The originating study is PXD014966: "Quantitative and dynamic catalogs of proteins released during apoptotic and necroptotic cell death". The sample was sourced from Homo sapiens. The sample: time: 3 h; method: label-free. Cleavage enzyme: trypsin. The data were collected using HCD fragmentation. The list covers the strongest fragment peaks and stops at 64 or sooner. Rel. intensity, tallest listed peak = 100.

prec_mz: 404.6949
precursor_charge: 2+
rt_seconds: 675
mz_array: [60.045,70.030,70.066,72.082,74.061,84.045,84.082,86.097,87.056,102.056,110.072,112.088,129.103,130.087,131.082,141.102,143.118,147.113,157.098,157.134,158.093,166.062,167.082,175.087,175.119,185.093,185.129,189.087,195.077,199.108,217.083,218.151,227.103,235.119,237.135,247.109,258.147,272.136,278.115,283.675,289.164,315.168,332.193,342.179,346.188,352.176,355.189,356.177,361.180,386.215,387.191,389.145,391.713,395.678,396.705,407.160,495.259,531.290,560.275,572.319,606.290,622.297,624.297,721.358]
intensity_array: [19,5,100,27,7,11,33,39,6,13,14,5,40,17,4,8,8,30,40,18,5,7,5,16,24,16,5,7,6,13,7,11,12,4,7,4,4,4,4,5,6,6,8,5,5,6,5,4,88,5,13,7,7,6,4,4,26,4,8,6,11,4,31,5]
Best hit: SPEYNAK - 0.99
Modifications: none
Formula: C35H53N9O13
Precursor error: -1.3 ppm
Share of listed intensity explained: 64%
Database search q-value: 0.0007
Protein: Lysosomal alpha-mannosidase (MAN2B1, O00754)
Residues: 284-290
Organism: Homo sapiens
Observed mass: 807.375 Da
Explained peaks: y1+ (147.113); y2+ (218.151); y3+ (332.193); y4+ (495.259); y5+ (624.297); y6+ (721.358); y6++ (361.180); b2+ (185.093); y1-H2O+ (129.103); y1-NH3+ (130.087); y3-NH3+ (315.168); y5-H2O+ (606.290); y6-H2O++ (352.176); b2-H2O+ (167.082); a1+ (60.045); a2+ (157.098); internal PE-CO (199.108); internal PE (227.103); internal YN (278.115); internal EYN-H2O (389.145); internal EYN (407.160); P immonium (70.066); E-H2O immonium (84.045); K-NH3 immonium (84.082); N immonium (87.056); E immonium (102.056)